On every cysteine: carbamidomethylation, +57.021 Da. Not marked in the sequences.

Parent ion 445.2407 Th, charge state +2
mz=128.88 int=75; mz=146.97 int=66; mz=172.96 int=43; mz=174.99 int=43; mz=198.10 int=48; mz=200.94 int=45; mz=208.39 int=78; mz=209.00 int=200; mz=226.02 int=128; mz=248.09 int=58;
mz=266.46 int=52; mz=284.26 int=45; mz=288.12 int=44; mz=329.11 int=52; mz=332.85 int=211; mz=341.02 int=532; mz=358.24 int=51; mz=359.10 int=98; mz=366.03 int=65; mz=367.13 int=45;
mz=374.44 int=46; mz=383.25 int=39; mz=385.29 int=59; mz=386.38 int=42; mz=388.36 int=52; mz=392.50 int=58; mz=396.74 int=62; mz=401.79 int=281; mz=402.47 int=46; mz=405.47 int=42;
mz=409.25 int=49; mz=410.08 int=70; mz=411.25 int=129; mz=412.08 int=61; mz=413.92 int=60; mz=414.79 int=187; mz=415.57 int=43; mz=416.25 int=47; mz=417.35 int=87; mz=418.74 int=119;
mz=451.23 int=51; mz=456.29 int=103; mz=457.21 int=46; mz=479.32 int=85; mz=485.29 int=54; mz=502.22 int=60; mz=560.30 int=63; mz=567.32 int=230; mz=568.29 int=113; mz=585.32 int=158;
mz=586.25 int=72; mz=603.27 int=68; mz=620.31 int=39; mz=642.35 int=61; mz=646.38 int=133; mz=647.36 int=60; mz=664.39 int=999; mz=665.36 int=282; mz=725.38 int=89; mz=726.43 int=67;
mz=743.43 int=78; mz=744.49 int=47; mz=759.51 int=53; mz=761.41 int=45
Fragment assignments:
332.85: y5^2+
411.25: y3
479.32: b4
567.32: y4
568.29: y4 M+1
646.38: b5
664.39: y5
665.36: y5 M+1
725.38: b6-H2O
761.41: y6
Suggested sequence: KPPRS[+79.9663]PK, strong, 85% / PKPRS[+79.9663]PK, very weak, 10%
The order of two neighbouring residues is in doubt.
Mods: phosphorylation on S5
Calculated mass: 888.4583 Da
Error: +9.7 ppm
Matched intensity: 35%
Observed mass: 888.467 Da

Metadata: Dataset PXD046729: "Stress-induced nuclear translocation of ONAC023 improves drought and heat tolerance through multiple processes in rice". The sample derives from Oryza sativa. Seedlings crosslinked with EGS and formaldehyde, proteins extracted and immunoprecipitated with anti-FLAG magnetic beads, eluted, briefly run on SDS-PAGE, in-gel trypsin digestion; LC-MS/MS on Orbitrap Velos Pro. Sample details: strain: Zhonghua 11 (japonica); material: seedlings; extract: anti-FLAG immunoprecipitation, in-gel trypsin digest. Instrument | LTQ Orbitrap Velos. MS2 resolution: low (0.5 m/z tolerance).